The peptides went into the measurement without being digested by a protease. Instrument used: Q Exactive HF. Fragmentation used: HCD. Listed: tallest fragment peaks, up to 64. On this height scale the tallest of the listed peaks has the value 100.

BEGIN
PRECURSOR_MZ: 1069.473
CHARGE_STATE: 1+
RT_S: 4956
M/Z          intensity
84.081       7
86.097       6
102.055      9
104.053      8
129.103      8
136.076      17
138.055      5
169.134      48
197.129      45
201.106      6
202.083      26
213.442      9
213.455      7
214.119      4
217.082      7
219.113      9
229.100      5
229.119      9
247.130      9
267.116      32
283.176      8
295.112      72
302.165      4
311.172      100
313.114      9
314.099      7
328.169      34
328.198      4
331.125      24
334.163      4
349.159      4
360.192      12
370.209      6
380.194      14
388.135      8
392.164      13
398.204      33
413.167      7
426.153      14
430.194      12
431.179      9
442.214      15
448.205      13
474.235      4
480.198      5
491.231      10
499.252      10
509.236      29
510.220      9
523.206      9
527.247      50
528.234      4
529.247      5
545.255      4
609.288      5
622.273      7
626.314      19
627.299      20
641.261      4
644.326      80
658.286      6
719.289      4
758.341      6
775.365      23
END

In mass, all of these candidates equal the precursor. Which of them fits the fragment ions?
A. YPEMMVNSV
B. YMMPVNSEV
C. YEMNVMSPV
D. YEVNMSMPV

B, i.e. YMMPVNSEV. For the b and y ions, the match counts are 0 for A, 9 for B, 1 for C and 0 for D.

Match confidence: confident, 99%
Identified fragments: immonium E at 102.06 | immonium M at 104.05 | immonium Y at 136.08 | y2-H2O at 229.12 | y2 at 247.13 | a2 at 267.12 | b2 at 295.11 | internal-PVN at 311.17 | internal-NSE-H2O at 313.11 | internal-MPV at 328.17 | internal-NSE at 331.13 | y3 at 334.16 | internal-PVNS at 398.20 | b3 at 426.15 | y4-H2O at 430.19 | y4-NH3 at 431.18 | internal-MPVN at 442.21 | y4 at 448.21 | b4 at 523.21 | internal-PVNSE at 527.25 | b5 at 622.27 | y6-H2O at 626.31 | y6-NH3 at 627.30 | y6 at 644.33 | b6-NH3 at 719.29 | y7-NH3 at 758.34 | y7 at 775.37